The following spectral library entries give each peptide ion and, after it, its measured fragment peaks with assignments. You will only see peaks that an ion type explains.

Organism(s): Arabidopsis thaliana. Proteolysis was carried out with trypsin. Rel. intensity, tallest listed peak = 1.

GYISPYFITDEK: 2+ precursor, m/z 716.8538
m/z = 1012.496 | intensity = 1.00 | annotation = y8
m/z = 1099.531 | intensity = 0.96 | annotation = y9
m/z = 193.097 | intensity = 0.56 | annotation = a2
m/z = 221.092 | intensity = 0.45 | annotation = b2
m/z = 752.379 | intensity = 0.31 | annotation = y6
m/z = 492.230 | intensity = 0.28 | annotation = y4
m/z = 506.754 | intensity = 0.27 | annotation = y8(2+)
m/z = 201.124 | intensity = 0.22 | annotation = internal IS
m/z = 915.445 | intensity = 0.22 | annotation = y7
m/z = 605.312 | intensity = 0.20 | annotation = y5
m/z = 1212.621 | intensity = 0.19 | annotation = y10
m/z = 408.189 | intensity = 0.17 | annotation = internal PYF
m/z = 334.176 | intensity = 0.17 | annotation = b3
m/z = 261.124 | intensity = 0.14 | annotation = internal PY
m/z = 421.208 | intensity = 0.13 | annotation = b4
m/z = 276.155 | intensity = 0.12 | annotation = y2
m/z = 737.350 | intensity = 0.10 | annotation = internal PYFITD
m/z = 233.128 | intensity = 0.08 | annotation = internal PY-CO
m/z = 258.144 | intensity = 0.08 | annotation = y2-H2O
m/z = 495.222 | intensity = 0.07 | annotation = internal SPYF
m/z = 348.156 | intensity = 0.07 | annotation = internal SPY
m/z = 173.129 | intensity = 0.07 | annotation = internal IS-CO
m/z = 391.182 | intensity = 0.06 | annotation = y3
m/z = 521.278 | intensity = 0.06 | annotation = internal PYFI
m/z = 215.139 | intensity = 0.05 | annotation = internal IT
m/z = 550.271 | intensity = 0.05 | annotation = y9(2+)
m/z = 311.139 | intensity = 0.05 | annotation = internal YF
m/z = 477.234 | intensity = 0.04 | annotation = internal FITD
m/z = 187.143 | intensity = 0.03 | annotation = internal IT-CO
m/z = 147.113 | intensity = 0.03 | annotation = y1
m/z = 306.179 | intensity = 0.03 | annotation = a3
ID confidence: 99%